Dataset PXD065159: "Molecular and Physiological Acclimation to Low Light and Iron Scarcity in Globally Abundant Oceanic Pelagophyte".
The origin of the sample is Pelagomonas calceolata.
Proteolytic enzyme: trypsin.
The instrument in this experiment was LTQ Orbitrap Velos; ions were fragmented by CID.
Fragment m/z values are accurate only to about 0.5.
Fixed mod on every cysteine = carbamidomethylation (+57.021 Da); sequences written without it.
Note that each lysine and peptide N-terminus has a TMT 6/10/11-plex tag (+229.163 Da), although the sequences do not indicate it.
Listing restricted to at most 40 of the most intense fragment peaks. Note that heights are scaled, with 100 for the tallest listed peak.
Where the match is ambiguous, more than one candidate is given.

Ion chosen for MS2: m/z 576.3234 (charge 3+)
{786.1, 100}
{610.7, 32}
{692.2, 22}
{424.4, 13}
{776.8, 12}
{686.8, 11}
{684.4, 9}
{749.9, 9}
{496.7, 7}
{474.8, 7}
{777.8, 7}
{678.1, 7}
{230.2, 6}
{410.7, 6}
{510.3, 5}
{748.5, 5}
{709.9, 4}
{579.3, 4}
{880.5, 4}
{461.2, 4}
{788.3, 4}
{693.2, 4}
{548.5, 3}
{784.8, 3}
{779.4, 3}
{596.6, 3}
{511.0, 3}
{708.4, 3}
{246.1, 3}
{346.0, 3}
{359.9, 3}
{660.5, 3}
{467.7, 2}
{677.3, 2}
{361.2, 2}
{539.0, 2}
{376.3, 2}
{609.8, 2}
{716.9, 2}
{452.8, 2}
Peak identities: 579.3 y5, 708.4 y6 +E, 779.4 y7 +A, 880.5 y8 +T, 684.4 y10^2 +KE, 361.2 b1 +M, 424.4 b3^2 +KE, 510.3 b5^2 +TA, 610.7 b7^2 +EA, 692.2 b8^2 +Y, 748.5 b9^2 +L, 776.8 b10^2 +G
Candidate: MKETAEAYLGR
Match confidence: 0.99
Mods: only the fixed ones
Elemental formula: C70[13C]8H129N17[15N]2O22S
Theoretical neutral mass: 1725.9489 Da
Mass error: -0.3 ppm
Matched intensity: 35%
Bonds covered: 9 of 10
Residues the ladder does not order: K2-E3